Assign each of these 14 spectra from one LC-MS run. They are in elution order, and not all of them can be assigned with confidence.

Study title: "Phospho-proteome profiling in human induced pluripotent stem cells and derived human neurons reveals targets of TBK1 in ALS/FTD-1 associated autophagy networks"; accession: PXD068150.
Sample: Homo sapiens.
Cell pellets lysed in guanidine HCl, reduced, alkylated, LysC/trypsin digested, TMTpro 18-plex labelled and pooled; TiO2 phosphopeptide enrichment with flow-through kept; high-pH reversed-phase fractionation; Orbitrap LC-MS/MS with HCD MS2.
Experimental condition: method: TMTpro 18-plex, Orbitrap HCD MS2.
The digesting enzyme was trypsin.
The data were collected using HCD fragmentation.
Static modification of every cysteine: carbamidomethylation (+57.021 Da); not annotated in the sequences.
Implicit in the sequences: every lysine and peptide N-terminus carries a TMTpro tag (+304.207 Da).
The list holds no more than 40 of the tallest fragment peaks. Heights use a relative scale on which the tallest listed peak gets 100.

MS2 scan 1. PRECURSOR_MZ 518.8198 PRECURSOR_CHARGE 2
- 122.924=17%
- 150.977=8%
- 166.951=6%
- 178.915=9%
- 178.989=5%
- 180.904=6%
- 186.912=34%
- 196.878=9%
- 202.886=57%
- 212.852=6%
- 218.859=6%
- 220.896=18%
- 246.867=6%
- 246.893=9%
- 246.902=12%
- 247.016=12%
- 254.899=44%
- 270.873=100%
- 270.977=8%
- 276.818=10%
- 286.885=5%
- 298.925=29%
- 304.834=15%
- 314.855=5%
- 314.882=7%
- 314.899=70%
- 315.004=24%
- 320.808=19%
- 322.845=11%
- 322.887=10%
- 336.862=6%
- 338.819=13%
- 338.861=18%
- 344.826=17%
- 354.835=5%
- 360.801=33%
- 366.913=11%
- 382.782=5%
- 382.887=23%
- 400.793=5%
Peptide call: no reliable match

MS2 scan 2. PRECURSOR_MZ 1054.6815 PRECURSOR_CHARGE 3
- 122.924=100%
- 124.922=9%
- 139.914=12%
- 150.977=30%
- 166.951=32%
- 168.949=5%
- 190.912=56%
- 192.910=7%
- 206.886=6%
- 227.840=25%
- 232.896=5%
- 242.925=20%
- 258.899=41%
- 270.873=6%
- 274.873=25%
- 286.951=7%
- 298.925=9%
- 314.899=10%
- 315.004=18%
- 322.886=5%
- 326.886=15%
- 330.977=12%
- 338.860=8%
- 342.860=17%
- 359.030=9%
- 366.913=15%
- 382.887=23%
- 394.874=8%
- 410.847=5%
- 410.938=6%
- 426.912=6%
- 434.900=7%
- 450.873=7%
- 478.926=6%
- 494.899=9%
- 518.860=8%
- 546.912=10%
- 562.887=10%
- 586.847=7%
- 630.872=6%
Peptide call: no confident match

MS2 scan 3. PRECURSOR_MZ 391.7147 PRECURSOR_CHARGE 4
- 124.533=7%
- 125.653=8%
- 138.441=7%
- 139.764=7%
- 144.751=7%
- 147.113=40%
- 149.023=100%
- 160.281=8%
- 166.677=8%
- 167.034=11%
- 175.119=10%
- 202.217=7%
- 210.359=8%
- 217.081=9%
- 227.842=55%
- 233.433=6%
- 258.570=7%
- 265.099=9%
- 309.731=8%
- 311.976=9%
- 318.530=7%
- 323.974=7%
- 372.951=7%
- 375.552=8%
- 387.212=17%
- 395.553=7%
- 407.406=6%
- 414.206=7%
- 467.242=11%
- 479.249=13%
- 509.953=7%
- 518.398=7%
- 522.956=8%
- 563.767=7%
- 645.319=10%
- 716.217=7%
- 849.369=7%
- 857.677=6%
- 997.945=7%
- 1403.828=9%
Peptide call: unassigned

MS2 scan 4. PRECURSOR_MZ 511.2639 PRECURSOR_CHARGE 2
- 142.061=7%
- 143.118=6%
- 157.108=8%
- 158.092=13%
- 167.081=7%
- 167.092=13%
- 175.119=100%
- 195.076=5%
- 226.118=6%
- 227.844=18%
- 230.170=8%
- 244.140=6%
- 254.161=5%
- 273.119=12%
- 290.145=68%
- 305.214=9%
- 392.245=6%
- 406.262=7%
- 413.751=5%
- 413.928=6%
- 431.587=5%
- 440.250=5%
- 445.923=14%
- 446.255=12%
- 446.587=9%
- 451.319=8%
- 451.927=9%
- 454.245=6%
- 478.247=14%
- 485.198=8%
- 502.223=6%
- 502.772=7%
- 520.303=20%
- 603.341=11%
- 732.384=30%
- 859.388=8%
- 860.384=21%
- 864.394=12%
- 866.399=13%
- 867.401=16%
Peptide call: ASGPDDR (prob. 35%)
Interpreted peaks:
- 142.061=7% = none
- 143.118=6% = none
- 157.108=8% = y1-H2O
- 158.092=13% = y1-NH3
- 167.081=7% = none
- 167.092=13% = none
- 175.119=100% = y1
- 195.076=5% = none
- 226.118=6% = none
- 227.844=18% = none
- 230.170=8% = none
- 244.140=6% = none
- 254.161=5% = none
- 273.119=12% = y2-NH3
- 290.145=68% = y2
- 305.214=9% = whole tag
- 392.245=6% = none
- 406.262=7% = none
- 413.751=5% = none
- 413.928=6% = none
- 431.587=5% = none
- 440.250=5% = none
- 445.923=14% = none
- 446.255=12% = none
- 446.587=9% = none
- 451.319=8% = none
- 451.927=9% = none
- 454.245=6% = none
- 478.247=14% = none
- 485.198=8% = y4-NH3
- 502.223=6% = y4
- 502.772=7% = none
- 520.303=20% = b3
- 603.341=11% = none
- 732.384=30% = b5
- 859.388=8% = none
- 860.384=21% = none
- 864.394=12% = none
- 866.399=13% = none
- 867.401=16% = none

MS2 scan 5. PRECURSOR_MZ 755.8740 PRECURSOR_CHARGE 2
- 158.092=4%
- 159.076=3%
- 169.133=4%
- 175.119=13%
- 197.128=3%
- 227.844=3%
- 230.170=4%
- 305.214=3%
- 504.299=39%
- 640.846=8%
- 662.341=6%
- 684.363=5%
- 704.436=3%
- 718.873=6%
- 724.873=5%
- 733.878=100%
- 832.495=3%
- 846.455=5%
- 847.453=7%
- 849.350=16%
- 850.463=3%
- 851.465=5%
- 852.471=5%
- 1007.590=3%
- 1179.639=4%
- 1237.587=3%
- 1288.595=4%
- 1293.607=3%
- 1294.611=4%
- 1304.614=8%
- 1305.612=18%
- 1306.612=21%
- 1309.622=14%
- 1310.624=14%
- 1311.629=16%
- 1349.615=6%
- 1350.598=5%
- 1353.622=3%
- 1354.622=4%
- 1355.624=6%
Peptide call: unassigned

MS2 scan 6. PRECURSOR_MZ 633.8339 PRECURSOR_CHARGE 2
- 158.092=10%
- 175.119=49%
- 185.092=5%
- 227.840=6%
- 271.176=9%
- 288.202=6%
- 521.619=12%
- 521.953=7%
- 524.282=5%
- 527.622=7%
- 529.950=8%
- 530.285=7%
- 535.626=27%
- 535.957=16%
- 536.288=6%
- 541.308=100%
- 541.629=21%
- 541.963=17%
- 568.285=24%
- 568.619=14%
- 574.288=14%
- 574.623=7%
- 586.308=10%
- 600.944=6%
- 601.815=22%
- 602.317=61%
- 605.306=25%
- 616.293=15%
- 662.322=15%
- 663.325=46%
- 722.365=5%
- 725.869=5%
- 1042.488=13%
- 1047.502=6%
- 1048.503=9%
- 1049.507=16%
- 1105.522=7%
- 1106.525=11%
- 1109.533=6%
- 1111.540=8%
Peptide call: NSSEQELR (prob. 70%)
Interpreted peaks:
- 158.092=10% = y1-NH3
- 175.119=49% = y1
- 185.092=5% = none
- 227.840=6% = none
- 271.176=9% = y2-NH3
- 288.202=6% = y2
- 521.619=12% = none
- 521.953=7% = none
- 524.282=5% = none
- 527.622=7% = none
- 529.950=8% = none
- 530.285=7% = none
- 535.626=27% = none
- 535.957=16% = none
- 536.288=6% = none
- 541.308=100% = none
- 541.629=21% = none
- 541.963=17% = none
- 568.285=24% = none
- 568.619=14% = none
- 574.288=14% = none
- 574.623=7% = none
- 586.308=10% = none
- 600.944=6% = none
- 601.815=22% = none
- 602.317=61% = none
- 605.306=25% = none
- 616.293=15% = none
- 662.322=15% = none
- 663.325=46% = none
- 722.365=5% = b4
- 725.869=5% = none
- 1042.488=13% = none
- 1047.502=6% = none
- 1048.503=9% = none
- 1049.507=16% = none
- 1105.522=7% = none
- 1106.525=11% = none
- 1109.533=6% = none
- 1111.540=8% = none

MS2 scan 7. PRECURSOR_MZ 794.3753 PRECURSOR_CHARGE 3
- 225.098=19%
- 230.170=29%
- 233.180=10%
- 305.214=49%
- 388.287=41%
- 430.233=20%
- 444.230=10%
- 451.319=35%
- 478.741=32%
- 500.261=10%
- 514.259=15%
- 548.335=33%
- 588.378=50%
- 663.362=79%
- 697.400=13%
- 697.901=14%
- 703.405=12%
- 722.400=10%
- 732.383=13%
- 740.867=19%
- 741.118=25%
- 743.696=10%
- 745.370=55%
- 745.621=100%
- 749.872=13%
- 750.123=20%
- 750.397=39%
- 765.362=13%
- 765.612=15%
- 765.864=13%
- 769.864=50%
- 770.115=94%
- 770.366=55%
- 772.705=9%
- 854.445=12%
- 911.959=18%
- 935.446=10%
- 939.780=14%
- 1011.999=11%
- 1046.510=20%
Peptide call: unassigned

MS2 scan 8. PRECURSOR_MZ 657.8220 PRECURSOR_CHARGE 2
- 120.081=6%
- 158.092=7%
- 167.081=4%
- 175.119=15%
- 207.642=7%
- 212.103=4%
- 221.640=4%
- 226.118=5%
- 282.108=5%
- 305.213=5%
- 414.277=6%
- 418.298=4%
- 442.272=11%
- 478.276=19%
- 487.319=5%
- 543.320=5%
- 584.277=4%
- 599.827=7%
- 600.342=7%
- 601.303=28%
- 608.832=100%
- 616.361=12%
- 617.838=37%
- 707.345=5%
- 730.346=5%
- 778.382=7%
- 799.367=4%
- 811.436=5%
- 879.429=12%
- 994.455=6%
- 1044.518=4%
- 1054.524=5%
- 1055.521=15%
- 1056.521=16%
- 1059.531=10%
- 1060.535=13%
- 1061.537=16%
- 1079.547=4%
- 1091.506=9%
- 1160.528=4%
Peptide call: LS[+79.9663]EPQGSGR (prob. 85%)
Protein match: Holliday junction recognition protein (HJURP, Q8NCD3)
Interpreted peaks:
- 120.081=6% = none
- 158.092=7% = y1-NH3
- 167.081=4% = none
- 175.119=15% = y1
- 207.642=7% = none
- 212.103=4% = none
- 221.640=4% = none
- 226.118=5% = PQ internal
- 282.108=5% = none
- 305.213=5% = whole tag
- 414.277=6% = none
- 418.298=4% = b1
- 442.272=11% = none
- 478.276=19% = none
- 487.319=5% = b2-H3PO4
- 543.320=5% = none
- 584.277=4% = y6-NH3
- 599.827=7% = none
- 600.342=7% = none
- 601.303=28% = y6
- 608.832=100% = precursor-H3PO4(2+)
- 616.361=12% = b3-H3PO4
- 617.838=37% = none
- 707.345=5% = none
- 730.346=5% = y7
- 778.382=7% = none
- 799.367=4% = y8-H3PO4
- 811.436=5% = none
- 879.429=12% = none
- 994.455=6% = none
- 1044.518=4% = none
- 1054.524=5% = none
- 1055.521=15% = none
- 1056.521=16% = none
- 1059.531=10% = none
- 1060.535=13% = none
- 1061.537=16% = none
- 1079.547=4% = none
- 1091.506=9% = none
- 1160.528=4% = none

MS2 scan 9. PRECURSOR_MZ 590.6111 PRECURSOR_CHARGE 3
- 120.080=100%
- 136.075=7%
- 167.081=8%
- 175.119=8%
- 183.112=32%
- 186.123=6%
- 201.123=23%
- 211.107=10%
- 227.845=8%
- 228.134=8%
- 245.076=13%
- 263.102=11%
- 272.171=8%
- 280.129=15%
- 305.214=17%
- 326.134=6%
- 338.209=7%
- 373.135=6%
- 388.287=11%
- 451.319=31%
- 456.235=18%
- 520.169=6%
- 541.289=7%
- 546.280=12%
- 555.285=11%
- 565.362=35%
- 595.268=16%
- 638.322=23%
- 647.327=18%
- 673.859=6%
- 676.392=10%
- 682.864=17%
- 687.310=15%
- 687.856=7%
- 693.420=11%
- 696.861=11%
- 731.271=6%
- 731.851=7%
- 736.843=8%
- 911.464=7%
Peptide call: unknown

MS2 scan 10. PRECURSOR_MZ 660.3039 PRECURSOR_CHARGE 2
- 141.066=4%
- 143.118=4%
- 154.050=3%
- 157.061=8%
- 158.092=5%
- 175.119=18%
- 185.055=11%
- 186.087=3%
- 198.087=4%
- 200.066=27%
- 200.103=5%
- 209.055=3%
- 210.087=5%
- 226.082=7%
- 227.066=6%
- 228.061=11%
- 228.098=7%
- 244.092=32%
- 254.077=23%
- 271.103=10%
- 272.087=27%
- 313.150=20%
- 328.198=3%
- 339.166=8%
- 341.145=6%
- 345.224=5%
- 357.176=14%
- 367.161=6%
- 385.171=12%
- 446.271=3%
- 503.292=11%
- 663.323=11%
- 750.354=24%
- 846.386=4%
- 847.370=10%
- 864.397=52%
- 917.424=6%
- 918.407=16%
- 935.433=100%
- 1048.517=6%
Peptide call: unidentified

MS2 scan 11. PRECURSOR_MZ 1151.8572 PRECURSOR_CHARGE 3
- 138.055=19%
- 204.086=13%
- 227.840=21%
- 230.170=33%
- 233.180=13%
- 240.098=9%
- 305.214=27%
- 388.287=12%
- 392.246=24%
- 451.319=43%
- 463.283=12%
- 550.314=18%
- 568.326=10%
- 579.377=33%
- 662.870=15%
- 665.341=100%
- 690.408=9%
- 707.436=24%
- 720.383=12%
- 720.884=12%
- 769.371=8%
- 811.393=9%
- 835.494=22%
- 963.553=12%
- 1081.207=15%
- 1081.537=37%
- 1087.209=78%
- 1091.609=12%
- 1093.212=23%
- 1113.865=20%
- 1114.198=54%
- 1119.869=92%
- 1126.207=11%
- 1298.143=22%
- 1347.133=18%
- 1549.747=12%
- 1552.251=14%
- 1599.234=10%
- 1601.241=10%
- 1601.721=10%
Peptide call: unassigned

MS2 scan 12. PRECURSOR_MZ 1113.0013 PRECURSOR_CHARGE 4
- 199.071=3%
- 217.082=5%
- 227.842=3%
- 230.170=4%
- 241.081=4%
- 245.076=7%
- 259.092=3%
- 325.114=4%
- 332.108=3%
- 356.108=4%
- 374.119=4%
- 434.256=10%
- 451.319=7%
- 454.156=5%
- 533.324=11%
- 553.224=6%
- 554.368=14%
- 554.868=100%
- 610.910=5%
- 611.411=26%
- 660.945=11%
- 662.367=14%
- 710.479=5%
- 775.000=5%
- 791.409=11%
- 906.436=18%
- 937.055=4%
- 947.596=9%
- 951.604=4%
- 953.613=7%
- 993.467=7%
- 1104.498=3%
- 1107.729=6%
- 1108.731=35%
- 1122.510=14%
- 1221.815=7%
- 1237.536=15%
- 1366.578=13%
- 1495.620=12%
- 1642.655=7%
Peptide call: no reliable match

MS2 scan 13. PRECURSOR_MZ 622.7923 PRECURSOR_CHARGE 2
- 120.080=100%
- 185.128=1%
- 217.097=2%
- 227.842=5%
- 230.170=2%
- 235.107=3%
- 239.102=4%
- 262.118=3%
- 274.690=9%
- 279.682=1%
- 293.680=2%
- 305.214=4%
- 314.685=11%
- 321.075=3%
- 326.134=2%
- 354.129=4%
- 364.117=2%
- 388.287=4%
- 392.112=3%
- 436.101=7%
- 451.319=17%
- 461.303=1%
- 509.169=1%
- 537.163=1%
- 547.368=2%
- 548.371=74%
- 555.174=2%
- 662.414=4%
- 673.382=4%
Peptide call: unassigned

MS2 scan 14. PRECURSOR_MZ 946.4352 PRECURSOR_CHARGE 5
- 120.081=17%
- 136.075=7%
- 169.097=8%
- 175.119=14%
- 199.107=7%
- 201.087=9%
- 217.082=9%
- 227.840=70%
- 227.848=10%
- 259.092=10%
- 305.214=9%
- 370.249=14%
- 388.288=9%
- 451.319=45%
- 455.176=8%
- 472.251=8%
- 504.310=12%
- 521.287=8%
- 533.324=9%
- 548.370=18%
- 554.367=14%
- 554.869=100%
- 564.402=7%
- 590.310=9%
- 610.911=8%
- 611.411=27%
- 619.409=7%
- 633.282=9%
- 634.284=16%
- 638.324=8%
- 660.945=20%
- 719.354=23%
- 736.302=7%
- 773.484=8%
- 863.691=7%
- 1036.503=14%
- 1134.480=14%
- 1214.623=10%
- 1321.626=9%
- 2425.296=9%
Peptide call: none found